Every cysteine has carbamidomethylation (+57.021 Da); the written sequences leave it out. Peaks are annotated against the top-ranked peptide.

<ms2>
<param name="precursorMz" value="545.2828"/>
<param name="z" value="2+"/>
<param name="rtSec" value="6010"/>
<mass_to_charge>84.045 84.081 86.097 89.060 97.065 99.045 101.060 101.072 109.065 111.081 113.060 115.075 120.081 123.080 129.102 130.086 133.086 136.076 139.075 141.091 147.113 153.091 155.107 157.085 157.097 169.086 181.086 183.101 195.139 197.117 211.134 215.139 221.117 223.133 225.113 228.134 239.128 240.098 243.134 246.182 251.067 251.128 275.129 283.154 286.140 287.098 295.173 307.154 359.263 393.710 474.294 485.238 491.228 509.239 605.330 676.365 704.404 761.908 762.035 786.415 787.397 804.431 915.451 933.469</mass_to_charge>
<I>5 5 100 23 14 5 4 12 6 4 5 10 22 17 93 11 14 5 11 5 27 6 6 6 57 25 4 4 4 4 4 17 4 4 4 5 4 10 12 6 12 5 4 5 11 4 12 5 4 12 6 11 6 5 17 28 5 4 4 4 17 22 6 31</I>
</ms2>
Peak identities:
y1 +K	147.113
y2 +V	246.182
y3 +L	359.263
y4 +D	474.294
y5 +M	605.330
y6 +A	676.365
y7 +Q	804.431
y8 +E	933.469
b1 +[Carbamyl]-I	157.097
b2 +E	286.140
b4 +QA	485.238
y1-NH3	130.086
y7-H2O	786.415
y7-NH3	787.397
y7-H2O(2+)	393.710
y8-H2O	915.451
a1	129.102
E-H2O immonium	84.045
K-NH3 immonium	84.081
L/I immonium	86.097
Q immonium	101.072
Peptide call: [Carbamyl]-IEQAMDLVK
Confidence in the match: 0.99
Calculated mass: 1088.5536 Da
Explained intensity: 59%
Neutral mass: 1088.551 Da

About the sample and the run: The sample material stems from Homo sapiens. Conditions of this sample: strain: U2OS; treatment: untreated; time: 0 h; extract: His10-SUMO-2 conjugate purification (denaturing). Protease: trypsin. Ion dissociation was performed by HCD.